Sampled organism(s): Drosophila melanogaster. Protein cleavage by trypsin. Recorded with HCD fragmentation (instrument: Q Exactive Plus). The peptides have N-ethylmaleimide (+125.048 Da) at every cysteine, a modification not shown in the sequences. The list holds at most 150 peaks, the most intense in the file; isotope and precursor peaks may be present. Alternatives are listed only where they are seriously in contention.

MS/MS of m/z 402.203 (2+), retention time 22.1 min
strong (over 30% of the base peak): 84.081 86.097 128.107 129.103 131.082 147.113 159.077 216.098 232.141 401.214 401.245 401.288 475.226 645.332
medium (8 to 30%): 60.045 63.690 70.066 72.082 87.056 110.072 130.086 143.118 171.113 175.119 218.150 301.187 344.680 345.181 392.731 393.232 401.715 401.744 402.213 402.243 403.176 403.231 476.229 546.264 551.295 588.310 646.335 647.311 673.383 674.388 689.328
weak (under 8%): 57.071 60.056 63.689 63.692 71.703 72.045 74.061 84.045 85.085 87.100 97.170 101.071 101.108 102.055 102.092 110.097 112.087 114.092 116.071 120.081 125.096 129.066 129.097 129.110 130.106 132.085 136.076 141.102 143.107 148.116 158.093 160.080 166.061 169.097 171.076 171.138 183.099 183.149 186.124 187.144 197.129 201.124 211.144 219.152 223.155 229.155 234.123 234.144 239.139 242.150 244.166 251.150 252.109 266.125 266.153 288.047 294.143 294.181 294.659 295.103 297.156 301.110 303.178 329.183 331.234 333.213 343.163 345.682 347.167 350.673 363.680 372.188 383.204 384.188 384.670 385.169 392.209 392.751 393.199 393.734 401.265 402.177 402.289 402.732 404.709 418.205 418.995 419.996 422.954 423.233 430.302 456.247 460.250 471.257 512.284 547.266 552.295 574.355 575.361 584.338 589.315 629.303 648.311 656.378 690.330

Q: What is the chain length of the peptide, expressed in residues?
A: The peptide has 9 residues.

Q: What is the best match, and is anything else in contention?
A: SAGLGADGR, very high

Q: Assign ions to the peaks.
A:
175.119,y1+
232.141,y2+
347.167,y3+
418.205,y4+
475.226,y5+
588.310,y6+
294.659,y6++
645.332,y7+
159.077,b2+
216.098,b3+
329.183,b4+
158.093,y1-NH3+
60.045,a1+
131.082,a2+
301.187,a4+
393.199,precursor-H2O++
242.150,AGL internal
86.097,Imm-L/I
112.087,Imm-R-NH3
87.100,Imm-L/I M+1
132.085,a2+ M+1
160.080,b2+ M+1
476.229,y5+ M+1
589.315,y6+ M+1
646.335,y7+ M+1

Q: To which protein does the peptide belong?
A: Breast carcinoma-amplified sequence 3 homolog (rudhira, Q8SY41), residues 537 to 545.